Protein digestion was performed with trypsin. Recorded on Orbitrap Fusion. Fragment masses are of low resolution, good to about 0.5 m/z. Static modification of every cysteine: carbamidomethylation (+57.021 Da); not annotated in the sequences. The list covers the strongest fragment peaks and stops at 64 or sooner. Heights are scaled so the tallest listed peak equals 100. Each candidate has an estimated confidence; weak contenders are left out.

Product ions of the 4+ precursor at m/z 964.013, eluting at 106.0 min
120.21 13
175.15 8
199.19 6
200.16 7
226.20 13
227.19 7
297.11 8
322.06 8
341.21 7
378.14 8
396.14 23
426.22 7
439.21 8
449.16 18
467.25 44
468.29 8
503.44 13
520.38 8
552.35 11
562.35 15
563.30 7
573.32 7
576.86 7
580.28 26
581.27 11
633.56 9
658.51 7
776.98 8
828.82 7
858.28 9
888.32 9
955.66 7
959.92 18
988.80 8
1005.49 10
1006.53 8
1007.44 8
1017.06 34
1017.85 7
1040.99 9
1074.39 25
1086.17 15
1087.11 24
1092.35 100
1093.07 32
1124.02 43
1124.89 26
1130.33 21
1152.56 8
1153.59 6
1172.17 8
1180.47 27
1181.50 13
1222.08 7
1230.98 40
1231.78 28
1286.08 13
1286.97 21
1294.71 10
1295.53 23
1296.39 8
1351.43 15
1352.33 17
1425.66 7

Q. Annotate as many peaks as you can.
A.
| m/z | ion |
|---|---|
| 175.15 | y1 +R |
| 520.38 | y4 +FTP |
| 888.32 | y15^2 |
| 1124.02 | y19^2 |
| 1180.47 | y20^2 +L |
| 1230.98 | y21^2 +T |
| 1294.71 | y22^2 +Q |
| 1351.43 | y23^2 +L |
| 1040.99 | y27^3 |
| 1092.35 | y29^3 +PG |
| 396.14 | b3 +EEH |
| 467.25 | b4 +A |
| 580.28 | b5 +L |
| 1005.49 | b10 |
| 503.44 | b10^2 |
| 1152.56 | b11 +F |
| 576.86 | b11^2 |
| 378.14 | b3-H2O |
| 449.16 | b4-H2O |
| 562.35 | b5-H2O |
| 552.35 | a5 |
| 439.21 | a4 or b9^2 |
| 633.56 | y5 or b12^2 |
| 1007.44 | b27^3 or y17-H2O^2 |
| 1017.06 | y17^2 or y26^3 |
| 1074.39 | y18^2 or b29^3 |
| 120.21 | Imm-F |
| 468.29 | b4 iso1 |
| 563.30 | b5-H2O iso1 |
| 581.27 | b5 iso1 |
| 1006.53 | b10 iso1 |
| 1153.59 | b11 iso1 |

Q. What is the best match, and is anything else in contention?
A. EEHALPGAAEFLQTLVDKERPFLVLTNNSIFTPR
Probability correct: 0.99

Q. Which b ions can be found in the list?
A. b3, b4, b5, b10 and b11.

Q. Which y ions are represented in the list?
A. y1, y4, y15, y19, y20, y21, y22, y23, y27 and y29.

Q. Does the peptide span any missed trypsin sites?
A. The missed-cleavage count is 1, with no cut after K18.